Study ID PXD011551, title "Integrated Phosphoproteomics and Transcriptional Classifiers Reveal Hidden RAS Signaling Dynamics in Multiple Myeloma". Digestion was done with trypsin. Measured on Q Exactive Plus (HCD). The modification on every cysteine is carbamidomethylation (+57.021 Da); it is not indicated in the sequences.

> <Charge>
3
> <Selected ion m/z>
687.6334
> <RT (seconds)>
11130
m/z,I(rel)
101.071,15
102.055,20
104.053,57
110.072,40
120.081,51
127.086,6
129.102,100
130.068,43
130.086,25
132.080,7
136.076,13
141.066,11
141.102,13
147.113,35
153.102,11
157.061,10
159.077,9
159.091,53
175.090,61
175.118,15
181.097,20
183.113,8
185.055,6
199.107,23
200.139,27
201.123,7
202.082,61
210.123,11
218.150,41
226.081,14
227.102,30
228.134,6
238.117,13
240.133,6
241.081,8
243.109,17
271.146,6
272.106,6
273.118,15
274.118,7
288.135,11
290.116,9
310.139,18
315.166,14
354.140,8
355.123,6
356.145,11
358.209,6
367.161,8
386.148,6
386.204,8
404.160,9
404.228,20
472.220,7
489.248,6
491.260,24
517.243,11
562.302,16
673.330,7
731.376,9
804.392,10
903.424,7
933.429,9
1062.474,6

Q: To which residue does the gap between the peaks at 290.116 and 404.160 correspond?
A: The peaks are 114.044 apart, matching asparagine (N) with residue mass 114.043.

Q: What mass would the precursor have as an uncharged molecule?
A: That works out to 2059.878 Da: (m/z − 1.00728) × 3.

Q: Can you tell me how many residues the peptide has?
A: The peptide is 18 residues long.

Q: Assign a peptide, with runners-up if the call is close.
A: MASNIFGT[Phospho]PEENQASWAK
Certainty: 0.99

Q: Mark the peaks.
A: imm. Q (101.07), imm. E (102.06), imm. M (104.05), imm. F (120.08), y1-H2O (129.10), y1-NH3 (130.09), y1 (147.11), imm. W (159.09), a2 (175.09), y2-H2O (200.14), y2-NH3 (201.12), y2 (218.15), b3-H2O (272.11), int. ASN (273.12), b3 (290.12), int. SNI (315.17), int. PEE (356.15), b4-H2O (386.15), int. ASNI (386.20), b4 (404.16), y3 (404.23), a5 (489.25), y4 (491.26), b5 (517.24), y5 (562.30), y6-NH3 (673.33), y7 (804.39), y8 (933.43), y9 (1062.47)

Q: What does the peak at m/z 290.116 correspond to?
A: Assignment for m/z 290.116: b3, i.e. the first 3 residues (MAS), charge 1+.

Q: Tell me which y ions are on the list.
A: y1, y2, y3, y4, y5, y7, y8 and y9.